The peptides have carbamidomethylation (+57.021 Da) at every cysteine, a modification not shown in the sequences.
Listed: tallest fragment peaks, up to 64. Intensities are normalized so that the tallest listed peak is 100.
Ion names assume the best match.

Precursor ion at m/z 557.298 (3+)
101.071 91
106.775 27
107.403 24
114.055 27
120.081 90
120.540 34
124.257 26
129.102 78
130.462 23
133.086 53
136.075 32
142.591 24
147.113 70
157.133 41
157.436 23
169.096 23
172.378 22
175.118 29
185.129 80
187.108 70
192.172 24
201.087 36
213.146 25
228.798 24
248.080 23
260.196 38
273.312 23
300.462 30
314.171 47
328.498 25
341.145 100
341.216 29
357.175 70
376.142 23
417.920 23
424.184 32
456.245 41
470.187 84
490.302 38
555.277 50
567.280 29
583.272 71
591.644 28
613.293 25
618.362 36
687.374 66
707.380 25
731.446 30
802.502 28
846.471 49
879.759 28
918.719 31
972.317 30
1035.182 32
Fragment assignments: 101.07 Q immonium, 129.10 y1-H2O, 147.11 y1, 169.10 b2, 260.20 y2, 341.15 b4, 341.22 internal-IQV, 357.18 internal-LQD, 456.25 internal-DIQV, 470.19 b5, 490.30 y4, 555.28 a6, 583.27 b6, 618.36 y5, 731.45 y6, 846.47 y7
Suggested sequence: PAGDELLQDIQVMLK
Reliability: high
Molecular formula: C73H124N18O24S
Calculated monoisotopic mass: 1668.8757 Da
Explained intensity: 41%
Bonds covered: 10 of 14
Protein match: DNA replication licensing factor MCM5 (Mcm5, P49718)
Position in protein: 115-129
Taxon: Mus musculus
Precursor neutral mass: 1668.872 Da

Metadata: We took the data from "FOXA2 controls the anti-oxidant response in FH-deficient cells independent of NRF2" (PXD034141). Biological source: Mus musculus. Conditions of this sample: strain: Fh1-/- clone 1 cell line; material: cells; genotype: Fh1 knockout; time: 48 hours culture; extract: RIME immunoprecipitation, on-bead tryptic digest. Digestion enzyme: trypsin. MS2 spectra: HCD, acquired on Q Exactive HF.